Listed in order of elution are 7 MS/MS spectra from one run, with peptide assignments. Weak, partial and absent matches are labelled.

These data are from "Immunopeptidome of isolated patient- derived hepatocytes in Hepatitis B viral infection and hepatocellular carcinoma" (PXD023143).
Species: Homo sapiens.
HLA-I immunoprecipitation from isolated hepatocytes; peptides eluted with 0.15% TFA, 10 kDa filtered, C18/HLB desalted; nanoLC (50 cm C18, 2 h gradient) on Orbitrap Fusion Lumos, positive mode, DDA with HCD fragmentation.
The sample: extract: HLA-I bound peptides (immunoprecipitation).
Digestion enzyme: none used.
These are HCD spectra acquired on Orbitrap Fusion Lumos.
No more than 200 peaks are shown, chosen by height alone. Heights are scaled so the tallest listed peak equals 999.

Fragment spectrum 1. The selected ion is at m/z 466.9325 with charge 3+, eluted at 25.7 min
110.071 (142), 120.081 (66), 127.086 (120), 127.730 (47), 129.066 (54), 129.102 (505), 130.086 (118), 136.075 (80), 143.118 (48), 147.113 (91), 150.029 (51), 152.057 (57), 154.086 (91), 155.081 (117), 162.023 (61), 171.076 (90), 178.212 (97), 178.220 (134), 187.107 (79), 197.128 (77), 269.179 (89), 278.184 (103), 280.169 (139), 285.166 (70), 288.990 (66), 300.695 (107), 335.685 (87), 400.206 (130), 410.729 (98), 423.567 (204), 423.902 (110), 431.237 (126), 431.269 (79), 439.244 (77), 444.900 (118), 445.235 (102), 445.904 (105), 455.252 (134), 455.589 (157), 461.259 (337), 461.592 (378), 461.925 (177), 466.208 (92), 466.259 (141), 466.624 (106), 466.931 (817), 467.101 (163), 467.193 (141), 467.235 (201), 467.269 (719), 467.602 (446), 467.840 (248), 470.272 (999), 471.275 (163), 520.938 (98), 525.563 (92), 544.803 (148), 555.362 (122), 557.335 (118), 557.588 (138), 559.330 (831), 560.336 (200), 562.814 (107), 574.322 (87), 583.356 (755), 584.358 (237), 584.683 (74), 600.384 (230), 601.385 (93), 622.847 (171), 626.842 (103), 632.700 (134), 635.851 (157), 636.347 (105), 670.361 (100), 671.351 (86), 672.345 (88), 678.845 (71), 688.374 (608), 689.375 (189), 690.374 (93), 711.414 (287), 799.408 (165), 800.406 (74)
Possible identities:
* LRAELQEGARQK: confident
Peak identities:
mz,ion
127.086,b2-NH3^2
129.066,int GA
129.102,y1-H2O
130.086,y1-NH3
147.113,y1
280.169,y5^2
285.166,int RQ
335.685,y6-H2O^2
400.206,y7-NH3^2
431.269,y3
461.259,parent-NH3^3
461.592,parent-NH3^3 isotope
461.925,parent-NH3^3 2nd isotope
466.931,parent^3
470.272,b4
471.275,b4 isotope
555.362,a5
559.330,y5
560.336,y5 isotope
562.814,b10^2
583.356,b5
584.358,b5 isotope
626.842,b11^2
670.361,y6-H2O
671.351,y6-NH3
688.374,y6
689.375,y6 isotope
690.374,y6 2nd isotope
711.414,b6
799.408,y7-NH3
800.406,y7-NH3 isotope

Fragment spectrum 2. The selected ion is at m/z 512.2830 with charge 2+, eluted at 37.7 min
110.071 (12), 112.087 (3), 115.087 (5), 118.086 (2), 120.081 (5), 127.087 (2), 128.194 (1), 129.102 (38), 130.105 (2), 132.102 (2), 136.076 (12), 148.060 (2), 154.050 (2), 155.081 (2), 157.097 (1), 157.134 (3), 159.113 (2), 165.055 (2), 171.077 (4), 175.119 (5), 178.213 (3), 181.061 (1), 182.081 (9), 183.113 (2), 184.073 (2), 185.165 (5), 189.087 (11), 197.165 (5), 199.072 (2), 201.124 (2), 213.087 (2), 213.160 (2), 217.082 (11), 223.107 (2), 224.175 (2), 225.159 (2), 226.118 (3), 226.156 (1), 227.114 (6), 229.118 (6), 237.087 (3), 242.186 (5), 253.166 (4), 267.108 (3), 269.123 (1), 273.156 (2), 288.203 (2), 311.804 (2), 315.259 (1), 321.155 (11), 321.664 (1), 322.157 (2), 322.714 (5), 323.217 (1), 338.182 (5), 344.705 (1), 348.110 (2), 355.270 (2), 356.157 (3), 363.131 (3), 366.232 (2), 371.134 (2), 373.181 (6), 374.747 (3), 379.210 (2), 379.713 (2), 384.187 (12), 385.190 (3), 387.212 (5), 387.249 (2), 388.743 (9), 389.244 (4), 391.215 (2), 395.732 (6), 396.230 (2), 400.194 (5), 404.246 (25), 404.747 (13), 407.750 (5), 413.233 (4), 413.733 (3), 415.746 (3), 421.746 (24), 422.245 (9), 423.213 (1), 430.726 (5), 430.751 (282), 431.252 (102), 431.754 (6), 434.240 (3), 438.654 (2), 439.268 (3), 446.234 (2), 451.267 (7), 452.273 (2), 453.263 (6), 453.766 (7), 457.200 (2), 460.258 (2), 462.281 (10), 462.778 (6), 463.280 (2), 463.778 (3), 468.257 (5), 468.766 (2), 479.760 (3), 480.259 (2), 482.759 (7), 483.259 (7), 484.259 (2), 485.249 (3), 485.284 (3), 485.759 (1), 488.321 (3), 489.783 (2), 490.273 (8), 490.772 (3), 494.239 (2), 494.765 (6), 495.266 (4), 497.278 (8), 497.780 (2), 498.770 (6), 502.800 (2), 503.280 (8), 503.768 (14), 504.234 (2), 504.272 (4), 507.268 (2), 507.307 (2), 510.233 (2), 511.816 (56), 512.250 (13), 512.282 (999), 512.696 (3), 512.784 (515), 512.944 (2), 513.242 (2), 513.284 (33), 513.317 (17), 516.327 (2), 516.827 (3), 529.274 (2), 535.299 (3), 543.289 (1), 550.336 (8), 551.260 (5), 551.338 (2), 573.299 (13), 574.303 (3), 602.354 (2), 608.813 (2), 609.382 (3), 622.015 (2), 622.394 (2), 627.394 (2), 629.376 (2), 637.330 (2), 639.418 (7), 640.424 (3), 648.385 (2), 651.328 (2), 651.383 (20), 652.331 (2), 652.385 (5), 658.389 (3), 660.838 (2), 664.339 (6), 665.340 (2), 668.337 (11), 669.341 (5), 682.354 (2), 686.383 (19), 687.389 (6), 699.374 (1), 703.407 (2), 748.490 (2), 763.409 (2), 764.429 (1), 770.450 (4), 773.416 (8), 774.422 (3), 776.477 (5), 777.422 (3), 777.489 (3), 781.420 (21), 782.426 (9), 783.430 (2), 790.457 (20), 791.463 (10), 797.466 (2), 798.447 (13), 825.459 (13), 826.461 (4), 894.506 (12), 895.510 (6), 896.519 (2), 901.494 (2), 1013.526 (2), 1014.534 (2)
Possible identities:
* SERTVLRY: fairly confident
Peak identities:
mz,ion
112.087,R-NH3 immonium
136.076,Y immonium
182.081,y1
189.087,a2
199.072,b2-H2O
217.082,b2
321.155,y2-NH3
322.157,y2-NH3 isotope
338.182,y2
356.157,b3-NH3
373.181,b3
395.732,y6-NH3^2
396.230,y6-NH3^2 isotope
404.246,y6^2
404.747,y6^2 isotope
413.233,b7-NH3^2
413.733,b7-NH3^2 isotope
421.746,b7^2
422.245,b7^2 isotope
434.240,y3-NH3
451.267,y3
452.273,y3 isotope
457.200,b4-NH3
460.258,y7-NH3^2
468.766,y7^2
503.280,parent-H2O^2
503.768,parent-NH3^2
504.272,parent-NH3^2 isotope
512.282,parent^2
512.784,parent^2 isotope
513.284,parent^2 2nd isotope
550.336,y4
551.338,y4 isotope
573.299,b5
574.303,b5 isotope
651.383,y5
652.385,y5 isotope
658.389,a6
686.383,b6
687.389,b6 isotope
790.457,y6-NH3
791.463,y6-NH3 isotope
825.459,b7-NH3
826.461,b7-NH3 isotope
Probably mixed in: KLIGQVHEV, charge 2, m/z 511.80; its peaks: y1 118.086, b2 242.186, b3 355.270, y3 384.187, y4 483.259, b6 639.418, y6 668.337, b7 776.477, y7 781.420, y8 894.506

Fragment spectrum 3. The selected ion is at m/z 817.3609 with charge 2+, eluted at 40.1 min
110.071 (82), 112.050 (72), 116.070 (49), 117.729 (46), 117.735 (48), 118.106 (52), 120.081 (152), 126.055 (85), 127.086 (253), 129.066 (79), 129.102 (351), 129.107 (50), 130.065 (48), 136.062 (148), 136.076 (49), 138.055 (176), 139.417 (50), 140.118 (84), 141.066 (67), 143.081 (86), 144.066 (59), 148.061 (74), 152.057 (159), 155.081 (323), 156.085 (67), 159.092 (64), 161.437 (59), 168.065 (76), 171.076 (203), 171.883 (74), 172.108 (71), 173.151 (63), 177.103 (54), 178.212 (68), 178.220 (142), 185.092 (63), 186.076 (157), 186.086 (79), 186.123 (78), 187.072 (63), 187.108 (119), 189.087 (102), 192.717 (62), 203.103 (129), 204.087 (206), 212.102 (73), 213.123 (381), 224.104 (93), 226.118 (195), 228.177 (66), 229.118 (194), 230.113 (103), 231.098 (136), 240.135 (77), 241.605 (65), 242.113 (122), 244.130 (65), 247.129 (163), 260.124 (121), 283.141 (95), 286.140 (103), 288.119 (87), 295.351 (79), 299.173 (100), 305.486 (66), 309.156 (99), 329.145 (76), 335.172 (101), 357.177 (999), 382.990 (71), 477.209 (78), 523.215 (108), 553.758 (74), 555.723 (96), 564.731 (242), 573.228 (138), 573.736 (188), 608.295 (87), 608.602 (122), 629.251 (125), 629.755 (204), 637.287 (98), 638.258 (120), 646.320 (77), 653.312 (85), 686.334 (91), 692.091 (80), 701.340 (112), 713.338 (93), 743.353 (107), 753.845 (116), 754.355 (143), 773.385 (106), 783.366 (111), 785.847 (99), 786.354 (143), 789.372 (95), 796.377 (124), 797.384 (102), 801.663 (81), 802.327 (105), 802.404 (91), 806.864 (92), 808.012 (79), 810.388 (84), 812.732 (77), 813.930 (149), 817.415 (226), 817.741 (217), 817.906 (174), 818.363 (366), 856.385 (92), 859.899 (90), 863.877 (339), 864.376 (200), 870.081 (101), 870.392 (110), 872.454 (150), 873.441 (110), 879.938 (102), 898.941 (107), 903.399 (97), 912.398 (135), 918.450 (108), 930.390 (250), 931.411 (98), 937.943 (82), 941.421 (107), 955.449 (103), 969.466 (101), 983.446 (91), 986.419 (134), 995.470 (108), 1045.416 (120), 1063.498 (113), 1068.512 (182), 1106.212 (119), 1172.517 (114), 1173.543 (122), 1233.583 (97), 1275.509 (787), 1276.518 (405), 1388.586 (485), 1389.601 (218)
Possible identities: no confident match

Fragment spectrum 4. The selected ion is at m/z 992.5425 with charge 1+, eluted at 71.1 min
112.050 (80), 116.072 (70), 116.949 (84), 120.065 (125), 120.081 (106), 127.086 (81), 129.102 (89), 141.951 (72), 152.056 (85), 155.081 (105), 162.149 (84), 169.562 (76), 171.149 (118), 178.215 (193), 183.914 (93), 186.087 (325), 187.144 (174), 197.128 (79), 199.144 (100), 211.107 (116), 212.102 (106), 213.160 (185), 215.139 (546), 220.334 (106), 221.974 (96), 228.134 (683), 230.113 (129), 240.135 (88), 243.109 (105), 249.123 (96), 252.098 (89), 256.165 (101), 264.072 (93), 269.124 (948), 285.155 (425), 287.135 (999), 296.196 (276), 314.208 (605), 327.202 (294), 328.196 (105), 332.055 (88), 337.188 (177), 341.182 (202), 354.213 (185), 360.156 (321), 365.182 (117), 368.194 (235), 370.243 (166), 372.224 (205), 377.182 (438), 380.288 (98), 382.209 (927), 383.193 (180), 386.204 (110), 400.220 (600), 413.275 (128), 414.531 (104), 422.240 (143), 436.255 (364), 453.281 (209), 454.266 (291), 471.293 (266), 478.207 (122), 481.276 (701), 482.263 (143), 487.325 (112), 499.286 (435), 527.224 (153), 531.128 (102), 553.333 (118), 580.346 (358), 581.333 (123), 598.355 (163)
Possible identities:
* GQTLVVQFT: fairly confident
Peak identities:
mz,ion
120.065,y1
120.081,F immonium
186.087,b2
249.123,y2-H2O
287.135,b3
296.196,int TLV-H2O
314.208,int TLV
327.202,int VVQ
372.224,a4
377.182,y3-H2O
382.209,b4-H2O
383.193,b4-NH3
400.220,b4
413.275,int TLVV
471.293,a5
481.276,b5-H2O
482.263,b5-NH3
499.286,b5
580.346,b6-H2O
581.333,b6-NH3
598.355,b6

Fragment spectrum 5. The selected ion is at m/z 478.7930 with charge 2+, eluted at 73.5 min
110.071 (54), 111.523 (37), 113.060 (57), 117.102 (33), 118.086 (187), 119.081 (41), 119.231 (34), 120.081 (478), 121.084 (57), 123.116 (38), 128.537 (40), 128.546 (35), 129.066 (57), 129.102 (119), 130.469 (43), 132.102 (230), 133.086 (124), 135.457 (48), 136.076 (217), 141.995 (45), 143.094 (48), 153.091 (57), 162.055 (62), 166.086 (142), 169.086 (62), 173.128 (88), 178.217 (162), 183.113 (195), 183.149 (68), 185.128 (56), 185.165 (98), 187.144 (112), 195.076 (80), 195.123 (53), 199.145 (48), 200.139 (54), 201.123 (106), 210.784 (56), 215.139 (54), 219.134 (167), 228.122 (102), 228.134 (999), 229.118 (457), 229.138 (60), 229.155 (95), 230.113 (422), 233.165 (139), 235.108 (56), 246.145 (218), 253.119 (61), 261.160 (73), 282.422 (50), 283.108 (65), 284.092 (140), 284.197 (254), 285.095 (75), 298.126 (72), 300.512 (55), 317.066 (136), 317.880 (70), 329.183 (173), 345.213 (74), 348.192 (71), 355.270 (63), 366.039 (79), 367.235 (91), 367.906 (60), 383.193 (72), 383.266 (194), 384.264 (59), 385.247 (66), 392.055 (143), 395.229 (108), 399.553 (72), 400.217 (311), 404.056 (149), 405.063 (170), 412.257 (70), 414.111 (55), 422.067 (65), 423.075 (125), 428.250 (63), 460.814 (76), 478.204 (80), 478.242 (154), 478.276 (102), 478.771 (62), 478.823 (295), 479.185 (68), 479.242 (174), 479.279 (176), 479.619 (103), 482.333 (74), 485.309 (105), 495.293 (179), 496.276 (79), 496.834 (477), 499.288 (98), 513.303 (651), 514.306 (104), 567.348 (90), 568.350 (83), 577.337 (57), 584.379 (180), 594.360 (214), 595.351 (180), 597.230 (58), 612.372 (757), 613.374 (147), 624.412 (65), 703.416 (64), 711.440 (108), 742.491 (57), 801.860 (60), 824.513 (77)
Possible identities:
* TQVALVVQV: confident
Peak identities:
mz,ion
118.086,y1
228.134,y2-H2O
229.118,y2-NH3
229.138,y2-H2O isotope
230.113,b2
246.145,y2
284.197,int VAL
329.183,b3
345.213,y3
383.193,b4-NH3
383.266,int VALV
400.217,b4
412.257,int QVAL
485.309,a5
495.293,b5-H2O
496.276,b5-NH3
513.303,b5
514.306,b5 isotope
584.379,a6
594.360,b6-H2O
612.372,b6
613.374,b6 isotope
711.440,b7

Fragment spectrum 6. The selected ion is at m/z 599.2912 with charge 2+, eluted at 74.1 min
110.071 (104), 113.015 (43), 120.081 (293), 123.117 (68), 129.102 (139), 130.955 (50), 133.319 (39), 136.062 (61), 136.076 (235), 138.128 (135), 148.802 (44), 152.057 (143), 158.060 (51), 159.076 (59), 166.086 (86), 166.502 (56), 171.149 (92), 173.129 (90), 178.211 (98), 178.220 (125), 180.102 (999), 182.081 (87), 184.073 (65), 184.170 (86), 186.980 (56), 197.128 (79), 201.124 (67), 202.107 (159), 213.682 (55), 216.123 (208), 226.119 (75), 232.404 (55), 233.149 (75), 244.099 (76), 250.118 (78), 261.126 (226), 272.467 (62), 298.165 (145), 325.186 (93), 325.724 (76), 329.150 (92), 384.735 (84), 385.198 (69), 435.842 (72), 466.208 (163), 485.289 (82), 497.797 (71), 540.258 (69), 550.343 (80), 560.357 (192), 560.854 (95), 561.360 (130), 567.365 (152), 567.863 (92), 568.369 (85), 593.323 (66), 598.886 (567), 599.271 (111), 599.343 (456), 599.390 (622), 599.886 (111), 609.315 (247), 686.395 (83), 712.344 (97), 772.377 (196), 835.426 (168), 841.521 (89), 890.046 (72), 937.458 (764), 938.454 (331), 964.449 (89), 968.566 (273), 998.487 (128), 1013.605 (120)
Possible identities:
* IM(+15.99)PQVFHYF: fairly confident
Peak identities:
mz,ion
110.071,H immonium
120.081,F immonium
136.076,Y immonium
166.086,y1
197.128,b2-CH4SO
261.126,b2
325.186,int PQV
329.150,y2
466.208,y3
609.315,int PQVFH
712.344,y5
772.377,int PQVFHY
937.458,y7
938.454,y7 isotope

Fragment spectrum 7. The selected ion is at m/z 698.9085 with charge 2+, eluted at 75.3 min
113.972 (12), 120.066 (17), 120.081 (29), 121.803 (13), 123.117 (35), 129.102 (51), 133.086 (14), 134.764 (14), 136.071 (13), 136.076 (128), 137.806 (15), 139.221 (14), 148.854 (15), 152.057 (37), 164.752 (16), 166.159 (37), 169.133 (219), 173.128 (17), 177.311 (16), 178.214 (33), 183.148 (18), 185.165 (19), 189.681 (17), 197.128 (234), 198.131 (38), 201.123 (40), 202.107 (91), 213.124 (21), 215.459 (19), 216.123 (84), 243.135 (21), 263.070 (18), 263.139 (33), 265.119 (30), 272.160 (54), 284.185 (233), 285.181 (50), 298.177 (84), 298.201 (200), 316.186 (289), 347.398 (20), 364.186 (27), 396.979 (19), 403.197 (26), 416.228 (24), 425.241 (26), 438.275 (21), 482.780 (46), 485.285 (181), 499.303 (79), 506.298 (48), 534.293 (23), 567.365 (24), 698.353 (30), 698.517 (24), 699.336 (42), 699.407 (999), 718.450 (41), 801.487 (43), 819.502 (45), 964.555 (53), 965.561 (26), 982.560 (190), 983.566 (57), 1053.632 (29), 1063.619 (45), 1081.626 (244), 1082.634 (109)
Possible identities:
* KLYTLVTYVPVT: confident
Peak identities:
mz,ion
120.066,y1
136.076,Y immonium
201.123,y2-H2O
298.177,y3-H2O
316.186,y3
364.186,int VTY
482.780,b8-H2O^2
506.298,b4
718.450,b6
801.487,b7-H2O
819.502,b7
964.555,b8-H2O
965.561,b8-H2O isotope
982.560,b8
983.566,b8 isotope
1053.632,a9
1063.619,b9-H2O
1081.626,b9
1082.634,b9 isotope